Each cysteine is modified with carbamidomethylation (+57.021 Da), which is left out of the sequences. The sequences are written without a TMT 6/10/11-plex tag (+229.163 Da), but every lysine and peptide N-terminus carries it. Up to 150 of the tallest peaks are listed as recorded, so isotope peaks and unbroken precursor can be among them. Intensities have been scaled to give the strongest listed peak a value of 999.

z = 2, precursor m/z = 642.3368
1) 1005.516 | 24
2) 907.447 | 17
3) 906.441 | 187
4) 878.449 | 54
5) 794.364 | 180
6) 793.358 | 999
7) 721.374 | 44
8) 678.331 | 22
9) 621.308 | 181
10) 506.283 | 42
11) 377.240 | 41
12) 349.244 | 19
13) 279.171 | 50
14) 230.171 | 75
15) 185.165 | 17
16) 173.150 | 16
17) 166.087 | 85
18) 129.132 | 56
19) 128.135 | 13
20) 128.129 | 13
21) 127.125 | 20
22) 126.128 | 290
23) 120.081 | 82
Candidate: FEDGDLVLF (prob. 99%)
Theoretical neutral mass: 1282.6648 Da
Precursor mass error: -4.5 ppm
Matched intensity: 97%
Backbone bonds with an ion: 8 of 8
From protein: Glutathione S-transferase (gstp1.2, Q9DDU5)
Specificity: one end was not made by the enzyme
Residues whose order the peaks leave open: none
Peak annotations:
793.36 → b5
126.13 → tag reporter
906.44 → b6
621.31 → b3
794.36 → b5+i
166.09 → y1
120.08 → immonium F
230.17 → cleaved tag
129.13 → tag reporter
878.45 → a6
279.17 → y2
506.28 → b2
377.24 → b1
1005.52 → b7
678.33 → b4
127.13 → tag reporter
349.24 → a1
907.45 → b6+i
128.14 → tag reporter
128.13 → tag reporter

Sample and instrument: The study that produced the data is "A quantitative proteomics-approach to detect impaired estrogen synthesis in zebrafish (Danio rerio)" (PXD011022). Origin (species): Danio rerio. Sample conditions: material: testis; time: 21 days exposure. Digestion: trypsin. MS used: Q Exactive.